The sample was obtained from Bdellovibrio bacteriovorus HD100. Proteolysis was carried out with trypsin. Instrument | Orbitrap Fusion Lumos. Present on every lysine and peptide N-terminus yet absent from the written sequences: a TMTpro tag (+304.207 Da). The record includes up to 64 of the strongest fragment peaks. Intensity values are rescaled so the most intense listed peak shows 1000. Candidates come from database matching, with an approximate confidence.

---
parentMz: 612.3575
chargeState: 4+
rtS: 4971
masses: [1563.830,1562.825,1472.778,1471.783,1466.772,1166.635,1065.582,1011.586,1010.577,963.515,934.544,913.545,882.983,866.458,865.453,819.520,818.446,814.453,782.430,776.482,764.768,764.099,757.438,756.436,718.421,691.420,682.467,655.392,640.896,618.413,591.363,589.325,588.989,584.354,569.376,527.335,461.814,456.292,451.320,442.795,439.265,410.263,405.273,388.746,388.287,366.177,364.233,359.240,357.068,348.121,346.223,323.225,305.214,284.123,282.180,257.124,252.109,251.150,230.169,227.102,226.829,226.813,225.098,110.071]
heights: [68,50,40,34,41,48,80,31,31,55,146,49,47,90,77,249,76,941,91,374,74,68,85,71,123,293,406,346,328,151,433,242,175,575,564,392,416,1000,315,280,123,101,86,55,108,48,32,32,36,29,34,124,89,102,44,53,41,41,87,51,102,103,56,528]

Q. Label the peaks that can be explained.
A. [(359.24, "y3"), (456.29, "y4"), (569.38, "y5"), (682.47, "y6"), (819.52, "y7"), (410.26, "y7^2"), (934.54, "y8"), (1065.58, "y9"), (1166.64, "y10"), (1562.83, "y14"), (442.80, "b2^2"), (584.35, "b5^2"), (640.90, "b6^2"), (691.42, "b7^2"), (814.45, "b9^2"), (882.98, "b10^2"), (588.99, "b10^3"), (439.27, "y4-17"), (251.15, "int. HL"), (282.18, "int. PIA"), (284.12, "int. PAD"), (348.12, "int. TMD"), (364.23, "int. HLI"), (366.18, "int. DHL"), (110.07, "imm(H)"), (305.21, "intact tag"), (589.33, "b10^3 isotope"), (1563.83, "y14 isotope")]

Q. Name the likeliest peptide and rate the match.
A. FKPADLTMDHLIPIAR, secure